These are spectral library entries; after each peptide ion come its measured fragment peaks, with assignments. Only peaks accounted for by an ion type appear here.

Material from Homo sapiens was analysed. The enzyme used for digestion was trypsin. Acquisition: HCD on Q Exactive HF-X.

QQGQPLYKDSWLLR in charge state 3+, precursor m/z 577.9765
[
* 136.075=100% "imm(Y)"
* 159.091=50% "imm(W)"
* 175.118=49% "y1"
* 240.097=52% "b2-NH3"
* 297.118=29% "b3-NH3"
* 314.144=18% "b3"
* 424.192=28% "b4-H2O"
* 459.258=17% "y7++"
* 540.785=14% "y8++"
* 571.972=41% "prec-H2O+++"
* 634.321=13% "b6-H2O"
* 645.861=67% "y10++"
* 674.396=24% "y5"
* 738.402=23% "y12++"
* 789.424=41% "y6"
* 917.508=19% "y7"
* 1080.567=21% "y8"
]
Match probability: 99%

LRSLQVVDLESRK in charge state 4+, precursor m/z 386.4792
[
* 129.102=100% "y1-H2O"
* 130.086=30% "y1-NH3"
* 147.113=84% "y1"
* 253.165=35% "b2-NH3"
* 316.690=48% "y5++"
* 329.228=42% "a3"
* 357.224=63% "b3"
* 374.203=68% "y6++"
* 390.246=54% "y3"
* 423.737=78% "y7++"
* 442.310=34% "a4"
* 470.309=91% "b4"
* 473.271=45% "y8++"
* 519.291=77% "y4"
* 598.369=59% "b5"
* 632.373=51% "y5"
* 747.395=92% "y6"
]
Match probability: 99%